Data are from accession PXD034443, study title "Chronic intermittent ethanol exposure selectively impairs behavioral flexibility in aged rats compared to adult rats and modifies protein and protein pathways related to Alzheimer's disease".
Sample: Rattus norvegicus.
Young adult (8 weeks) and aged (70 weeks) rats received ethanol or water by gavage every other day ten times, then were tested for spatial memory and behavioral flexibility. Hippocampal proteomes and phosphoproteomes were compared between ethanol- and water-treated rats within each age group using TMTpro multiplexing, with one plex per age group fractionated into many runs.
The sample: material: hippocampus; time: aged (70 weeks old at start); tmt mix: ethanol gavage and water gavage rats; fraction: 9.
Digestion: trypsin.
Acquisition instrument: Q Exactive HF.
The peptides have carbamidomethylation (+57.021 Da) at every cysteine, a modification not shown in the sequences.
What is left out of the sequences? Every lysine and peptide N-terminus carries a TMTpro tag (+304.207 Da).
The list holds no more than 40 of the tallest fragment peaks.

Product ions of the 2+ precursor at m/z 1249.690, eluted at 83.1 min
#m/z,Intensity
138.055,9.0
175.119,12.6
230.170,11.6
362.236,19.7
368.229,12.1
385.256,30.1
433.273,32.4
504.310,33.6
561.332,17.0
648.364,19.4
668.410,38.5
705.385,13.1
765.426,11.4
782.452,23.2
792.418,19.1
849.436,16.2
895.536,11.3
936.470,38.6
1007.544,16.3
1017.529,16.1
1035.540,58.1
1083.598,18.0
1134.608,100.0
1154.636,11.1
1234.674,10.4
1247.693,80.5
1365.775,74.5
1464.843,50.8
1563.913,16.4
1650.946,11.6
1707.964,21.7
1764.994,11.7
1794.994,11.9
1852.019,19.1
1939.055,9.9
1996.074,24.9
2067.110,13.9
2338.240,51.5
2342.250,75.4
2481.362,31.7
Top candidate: GAAGSGSGSVVLPAGMINPSVPIR
Confidence in the match: 99%
Mods: only the fixed ones | Theoretical neutral mass: 2497.3647 Da | Explained intensity: 59% | Source protein: Neurobeachin (Nbea, A0A8I6AP41) | Species: Rattus norvegicus | Stretches of unproven order: G15-M16, P19-V21, P22-I23
Assignments: 175.119 y(1); 362.236 b(1); 368.229 y(3)-NH3; 385.256 y(3); 433.273 b(2); 504.310 b(3); 561.332 b(4); 648.364 b(5); 668.410 y(6); 705.385 b(6); 765.426 y(7)-NH3; 782.452 y(7); 792.418 b(7); 849.436 b(8); 895.536 y(8); 936.470 b(9); 1007.544 a(10); 1017.529 b(10)-H2O; 1035.540 b(10); 1083.598 y(10); 1134.608 b(11); 1154.636 y(11); 1247.693 b(12)